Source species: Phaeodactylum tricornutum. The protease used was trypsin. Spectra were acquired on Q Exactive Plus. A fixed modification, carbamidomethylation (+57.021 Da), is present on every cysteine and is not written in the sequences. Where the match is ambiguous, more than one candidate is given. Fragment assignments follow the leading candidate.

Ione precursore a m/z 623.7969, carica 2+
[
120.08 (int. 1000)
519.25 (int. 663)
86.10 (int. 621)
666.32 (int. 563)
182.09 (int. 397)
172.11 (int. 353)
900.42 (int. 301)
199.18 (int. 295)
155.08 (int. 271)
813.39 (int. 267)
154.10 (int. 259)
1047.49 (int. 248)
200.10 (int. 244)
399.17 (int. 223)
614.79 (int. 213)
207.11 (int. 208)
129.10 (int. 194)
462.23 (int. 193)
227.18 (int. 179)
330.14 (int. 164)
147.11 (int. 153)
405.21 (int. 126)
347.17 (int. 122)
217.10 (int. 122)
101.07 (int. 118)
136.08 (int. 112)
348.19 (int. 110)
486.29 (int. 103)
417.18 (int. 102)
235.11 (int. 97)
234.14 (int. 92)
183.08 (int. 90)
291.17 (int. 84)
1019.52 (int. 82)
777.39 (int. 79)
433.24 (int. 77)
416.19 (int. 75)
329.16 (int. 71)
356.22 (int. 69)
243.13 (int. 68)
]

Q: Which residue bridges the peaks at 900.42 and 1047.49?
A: Gap: 147.07 | Match: phenylalanine (F) | Residue mass: 147.07

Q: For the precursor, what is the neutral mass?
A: Multiplying (m/z − 1.00728) by 2 gives a neutral mass of 1245.579 Da.

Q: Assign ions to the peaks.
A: a1 (101.07) | imm. F (120.08) | y1-H2O (129.10) | y1 (147.11) | a2 (172.11) | b2-H2O (182.09) | b2-NH3 (183.08) | b2 (200.10) | int(FS-CO) (207.11) | int(FS-H2O) (217.10) | y2 (234.14) | int(FS) (235.11) | y3 (291.17) | b3-H2O (329.16) | b3-NH3 (330.14) | b3 (347.17) | y4 (348.19) | y5 (405.21) | b4-H2O (416.19) | b4-NH3 (417.18) | y6 (462.23) | y7 (519.25) | p-H2O^2 (614.79) | y8 (666.32) | y9 (813.39) | y10 (900.42) | y11 (1047.49)

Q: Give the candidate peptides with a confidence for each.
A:
* QAFSFFGGGGGSK: high
Apparently also in the isolation window: ILELACIATNK [z=2] - b2 (227.18) | b3 (356.22) | y4 (433.24) | y7 (777.39) | y9 (1019.52)